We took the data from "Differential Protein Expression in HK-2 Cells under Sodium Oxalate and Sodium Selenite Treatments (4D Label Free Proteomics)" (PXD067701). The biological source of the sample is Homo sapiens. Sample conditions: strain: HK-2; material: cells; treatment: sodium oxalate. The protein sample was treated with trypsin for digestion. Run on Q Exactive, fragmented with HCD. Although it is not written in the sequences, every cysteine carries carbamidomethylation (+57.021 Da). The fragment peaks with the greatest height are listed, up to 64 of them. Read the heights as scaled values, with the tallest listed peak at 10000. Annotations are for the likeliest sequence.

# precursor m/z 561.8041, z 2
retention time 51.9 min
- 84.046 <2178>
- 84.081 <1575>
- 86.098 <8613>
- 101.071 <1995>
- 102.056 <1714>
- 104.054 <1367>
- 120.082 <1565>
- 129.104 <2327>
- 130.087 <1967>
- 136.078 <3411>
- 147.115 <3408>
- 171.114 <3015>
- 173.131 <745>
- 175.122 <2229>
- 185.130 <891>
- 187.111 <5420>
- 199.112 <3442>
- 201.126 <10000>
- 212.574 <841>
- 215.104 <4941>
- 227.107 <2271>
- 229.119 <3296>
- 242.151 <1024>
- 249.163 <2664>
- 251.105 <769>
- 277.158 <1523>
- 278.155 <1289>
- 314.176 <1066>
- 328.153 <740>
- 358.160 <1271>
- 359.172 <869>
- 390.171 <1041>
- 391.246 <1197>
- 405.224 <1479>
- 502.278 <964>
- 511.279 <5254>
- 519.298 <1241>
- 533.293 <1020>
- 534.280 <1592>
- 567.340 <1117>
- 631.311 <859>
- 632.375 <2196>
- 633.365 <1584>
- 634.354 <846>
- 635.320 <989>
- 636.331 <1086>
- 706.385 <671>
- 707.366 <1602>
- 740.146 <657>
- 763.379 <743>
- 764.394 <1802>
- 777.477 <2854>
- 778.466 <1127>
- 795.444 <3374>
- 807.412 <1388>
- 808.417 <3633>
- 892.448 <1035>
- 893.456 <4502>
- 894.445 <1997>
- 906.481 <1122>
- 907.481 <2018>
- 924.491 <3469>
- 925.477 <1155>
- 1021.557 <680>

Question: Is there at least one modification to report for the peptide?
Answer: No modifications to list.

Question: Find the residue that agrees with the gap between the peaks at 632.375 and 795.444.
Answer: The two peaks differ by 163.069; this matches tyrosine (Y), residue mass 163.063.

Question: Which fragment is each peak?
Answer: 147.115 y1 | 278.155 y2 | 391.246 y3 | 519.298 y4 | 632.375 y5 | 795.444 y6 | 924.491 y7 | 1021.557 y8 | 511.279 y8²⁺ | 199.112 b2 | 328.153 b3 | 129.104 y1-H2O | 130.087 y1-NH3 | 502.278 y4-NH3 | 906.481 y7-H2O | 907.481 y7-NH3 | 171.114 a2 | 390.171 PEY internal | 631.311 PEYLQ internal | 84.046 immonium E-H2O | 84.081 immonium K-NH3 | 86.098 immonium L/I | 101.071 immonium Q | 102.056 immonium E | 104.054 immonium M | 136.078 immonium Y

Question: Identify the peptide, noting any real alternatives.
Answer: TPEYLQLMK (prob. 99%)

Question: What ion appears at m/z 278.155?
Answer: You are looking at y2 at m/z 278.155, which corresponds to the last 2 residues (MK), charge 1+.

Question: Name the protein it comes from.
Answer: Erlin-2 (ERLIN2, O94905), residues 277 to 285.

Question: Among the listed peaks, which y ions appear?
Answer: y1, y2, y3, y4, y5, y6, y7 and y8.